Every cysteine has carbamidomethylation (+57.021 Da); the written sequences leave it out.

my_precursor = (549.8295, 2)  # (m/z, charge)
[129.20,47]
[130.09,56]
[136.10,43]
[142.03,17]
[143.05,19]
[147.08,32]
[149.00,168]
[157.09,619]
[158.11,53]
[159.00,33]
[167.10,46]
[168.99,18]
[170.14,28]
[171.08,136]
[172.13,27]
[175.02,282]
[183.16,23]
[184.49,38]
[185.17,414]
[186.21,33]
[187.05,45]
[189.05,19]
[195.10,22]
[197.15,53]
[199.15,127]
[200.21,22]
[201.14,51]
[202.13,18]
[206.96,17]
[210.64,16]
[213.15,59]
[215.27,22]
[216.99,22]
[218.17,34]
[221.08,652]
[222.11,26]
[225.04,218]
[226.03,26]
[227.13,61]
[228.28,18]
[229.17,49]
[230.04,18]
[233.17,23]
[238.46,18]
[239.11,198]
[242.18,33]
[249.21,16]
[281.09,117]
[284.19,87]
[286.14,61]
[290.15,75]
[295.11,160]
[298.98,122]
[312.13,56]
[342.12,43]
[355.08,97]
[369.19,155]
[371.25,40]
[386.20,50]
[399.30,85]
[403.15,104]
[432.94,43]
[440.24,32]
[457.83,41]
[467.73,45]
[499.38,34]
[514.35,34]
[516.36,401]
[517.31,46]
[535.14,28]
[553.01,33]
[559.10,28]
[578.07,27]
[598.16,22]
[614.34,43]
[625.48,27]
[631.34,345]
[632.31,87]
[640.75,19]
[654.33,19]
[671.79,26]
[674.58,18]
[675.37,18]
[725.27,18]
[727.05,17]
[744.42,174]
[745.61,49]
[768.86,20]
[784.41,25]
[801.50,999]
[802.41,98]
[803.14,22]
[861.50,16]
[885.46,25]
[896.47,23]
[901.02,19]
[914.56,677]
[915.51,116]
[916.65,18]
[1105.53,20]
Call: ALLGLDLIDR
How sure: 99%
Competing matches: none close
Modifications: none; Molecular formula: C49H87N13O15; Calculated monoisotopic mass: 1097.6445 Da; Precursor error: -0.0 ppm; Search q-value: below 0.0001; Observed mass: 1097.644 Da
Peak labels: 175.02 -> y1, 290.15 -> y2, 403.15 -> y3, 516.36 -> y4, 631.34 -> y5, 744.42 -> y6, 801.50 -> y7, 914.56 -> y8, 185.17 -> b2, 355.08 -> b4, 386.20 -> y3-NH3, 614.34 -> y5-NH3, 784.41 -> y7-NH3, 167.10 -> b2-H2O, 157.09 -> a2, 517.31 -> y4 13C, 632.31 -> y5 13C, 745.61 -> y6 13C, 802.41 -> y7 13C, 915.51 -> y8 13C

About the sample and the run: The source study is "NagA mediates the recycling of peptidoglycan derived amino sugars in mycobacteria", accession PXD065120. Sample species: Mycolicibacterium smegmatis. Whole-cell proteomics of Mycobacterium smegmatis wild type and a nagA deletion mutant grown in 7H9 medium to mid-exponential phase. The study asks how loss of the GlcNAc-6-P deacetylase NagA changes cell wall related protein abundance. Experimental condition: material: whole cells; medium: Middlebrook 7H9; time: mid-exponential phase (OD600 0.8); genotype: wild type. Proteins were subjected to digestion with trypsin. The data come from Orbitrap Fusion. Low-resolution MS/MS; allow 0.5 m/z on fragment masses.